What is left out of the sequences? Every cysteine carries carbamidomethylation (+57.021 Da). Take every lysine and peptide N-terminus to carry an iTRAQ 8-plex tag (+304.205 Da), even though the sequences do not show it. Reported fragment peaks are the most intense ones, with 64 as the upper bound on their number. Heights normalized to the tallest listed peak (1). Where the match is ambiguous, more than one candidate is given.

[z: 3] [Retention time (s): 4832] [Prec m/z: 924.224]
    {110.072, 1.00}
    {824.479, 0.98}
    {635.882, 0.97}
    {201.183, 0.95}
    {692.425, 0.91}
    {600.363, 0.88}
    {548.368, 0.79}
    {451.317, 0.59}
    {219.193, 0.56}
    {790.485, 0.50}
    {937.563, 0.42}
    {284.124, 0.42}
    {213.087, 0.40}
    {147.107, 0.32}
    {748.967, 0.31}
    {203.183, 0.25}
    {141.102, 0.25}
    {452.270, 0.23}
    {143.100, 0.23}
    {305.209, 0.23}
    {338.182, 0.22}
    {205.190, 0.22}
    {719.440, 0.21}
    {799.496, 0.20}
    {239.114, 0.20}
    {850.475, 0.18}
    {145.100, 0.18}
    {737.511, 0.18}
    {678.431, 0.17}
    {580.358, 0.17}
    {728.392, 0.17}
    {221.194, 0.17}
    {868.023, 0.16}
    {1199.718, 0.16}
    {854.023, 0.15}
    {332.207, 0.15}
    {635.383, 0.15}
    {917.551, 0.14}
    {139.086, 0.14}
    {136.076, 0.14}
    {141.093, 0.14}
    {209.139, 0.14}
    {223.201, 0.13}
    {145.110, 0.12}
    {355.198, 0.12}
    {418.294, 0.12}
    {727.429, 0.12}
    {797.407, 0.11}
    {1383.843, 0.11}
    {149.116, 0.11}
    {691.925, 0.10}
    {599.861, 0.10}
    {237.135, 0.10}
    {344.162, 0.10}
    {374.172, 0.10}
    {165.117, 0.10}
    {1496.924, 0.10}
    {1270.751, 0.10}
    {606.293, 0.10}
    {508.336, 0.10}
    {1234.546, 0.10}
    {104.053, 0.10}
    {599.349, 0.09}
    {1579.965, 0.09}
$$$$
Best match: KFSLDALITHVLPFEK, probability 99%
Modifications: only the fixed ones; Formula: C110[13C]21H212N29[15N]3O32; Calculated mass: 2769.6561 Da; Bonds covered: 12 of 15; Measured neutral mass: 2769.650 Da
Assigned peaks:
imm H 110.072
y4 824.479
b6^2 635.882
b7^2 692.425
b5^2 600.363
y1 451.317
b9-H2O^2 790.485
y5 937.563
b8^2 748.967
whole tag 305.209
int. THV 338.182
b9^2 799.496
int. TH 239.114
b1 737.511
y2 580.358
b10^2 868.023
b5 1199.718
b11^2 917.551
int. HV-CO 209.139
y3 727.429
b7 1383.843
int. HV 237.135
int. PFE 374.172
b8 1496.924
b6 1270.751
b9-H2O 1579.965

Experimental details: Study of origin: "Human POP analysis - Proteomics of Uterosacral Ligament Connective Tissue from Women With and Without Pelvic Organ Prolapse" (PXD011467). The biological material was derived from Homo sapiens. Sample conditions: material: uterosacral ligament connective tissue. For digestion, trypsin was used. MS instrument: Q Exactive.